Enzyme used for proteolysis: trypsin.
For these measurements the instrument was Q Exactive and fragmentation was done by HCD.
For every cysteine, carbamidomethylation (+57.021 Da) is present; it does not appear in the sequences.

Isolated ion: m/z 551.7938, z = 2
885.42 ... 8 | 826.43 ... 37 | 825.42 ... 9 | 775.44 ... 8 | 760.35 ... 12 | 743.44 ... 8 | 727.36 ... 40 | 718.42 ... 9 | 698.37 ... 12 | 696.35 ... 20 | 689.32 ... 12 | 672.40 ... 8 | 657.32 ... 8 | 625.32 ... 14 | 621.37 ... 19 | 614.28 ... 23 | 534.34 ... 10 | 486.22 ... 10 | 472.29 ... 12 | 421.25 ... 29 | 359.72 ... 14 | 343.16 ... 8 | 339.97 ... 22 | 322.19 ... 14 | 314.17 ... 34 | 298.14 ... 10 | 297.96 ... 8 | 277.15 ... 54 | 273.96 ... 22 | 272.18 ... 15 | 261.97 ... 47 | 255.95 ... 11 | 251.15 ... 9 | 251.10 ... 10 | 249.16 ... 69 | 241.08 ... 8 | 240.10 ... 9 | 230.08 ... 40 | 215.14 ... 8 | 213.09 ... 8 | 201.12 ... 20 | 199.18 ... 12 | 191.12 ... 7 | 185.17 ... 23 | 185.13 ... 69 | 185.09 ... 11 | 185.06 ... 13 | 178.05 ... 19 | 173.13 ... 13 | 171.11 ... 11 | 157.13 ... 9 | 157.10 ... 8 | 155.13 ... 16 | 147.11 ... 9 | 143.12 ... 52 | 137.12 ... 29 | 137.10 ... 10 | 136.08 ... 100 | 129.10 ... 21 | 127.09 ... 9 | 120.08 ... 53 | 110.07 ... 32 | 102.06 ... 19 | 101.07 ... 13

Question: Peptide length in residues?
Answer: Residues: 9.

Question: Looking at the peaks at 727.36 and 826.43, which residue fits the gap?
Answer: The gap equals 99.07 and corresponds to valine (V), which has a residue mass of 99.07.

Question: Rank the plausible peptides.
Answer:
- YLVIQGDER(+10) (prob. 0.99)

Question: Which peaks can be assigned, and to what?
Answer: Q immonium at 101.07, E immonium at 102.06, Y immonium at 136.08, y_1+ at 185.13, a_2+ at 249.16, b_2+ at 277.15, y_2+ at 314.17, y_4+ at 486.22, y_5+ at 614.28, y_6+ at 727.36, y_7+ at 826.43